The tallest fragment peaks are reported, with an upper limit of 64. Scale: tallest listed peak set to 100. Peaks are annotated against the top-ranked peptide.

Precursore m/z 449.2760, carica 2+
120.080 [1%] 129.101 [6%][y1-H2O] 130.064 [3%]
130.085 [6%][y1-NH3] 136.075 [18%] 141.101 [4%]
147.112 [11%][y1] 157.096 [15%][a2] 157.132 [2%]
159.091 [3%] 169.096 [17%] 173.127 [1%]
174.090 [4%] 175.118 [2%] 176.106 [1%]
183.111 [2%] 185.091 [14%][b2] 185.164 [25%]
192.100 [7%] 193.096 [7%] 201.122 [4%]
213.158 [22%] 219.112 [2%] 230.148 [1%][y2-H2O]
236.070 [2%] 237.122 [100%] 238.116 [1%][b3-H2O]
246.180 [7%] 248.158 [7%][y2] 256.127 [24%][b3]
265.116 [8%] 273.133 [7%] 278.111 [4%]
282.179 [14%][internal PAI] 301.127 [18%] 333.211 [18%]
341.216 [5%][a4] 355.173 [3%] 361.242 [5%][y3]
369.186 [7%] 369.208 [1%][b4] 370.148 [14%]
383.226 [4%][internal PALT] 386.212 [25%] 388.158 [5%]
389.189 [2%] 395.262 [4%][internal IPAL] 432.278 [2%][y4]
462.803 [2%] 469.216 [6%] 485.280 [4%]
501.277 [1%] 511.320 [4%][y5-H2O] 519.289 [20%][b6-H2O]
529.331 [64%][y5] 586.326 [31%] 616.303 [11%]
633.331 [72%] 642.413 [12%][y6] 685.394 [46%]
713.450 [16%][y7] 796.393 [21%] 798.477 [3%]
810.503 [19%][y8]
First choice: SPAIPALTK (0.99)
PTMs: none | Error: +4.8 ppm | Cleavages seen: 8 of 8 | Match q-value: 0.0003 | Precursor neutral mass: 896.537 Da | Order taken from the database: none

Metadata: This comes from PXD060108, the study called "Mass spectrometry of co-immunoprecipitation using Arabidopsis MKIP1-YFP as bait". Sample species: Arabidopsis thaliana. Cleavage enzyme: trypsin. Tandem mass spectra were obtained on Q Exactive. Fragment m/z values are singly charged equivalents where a charge could be assigned, and as recorded otherwise.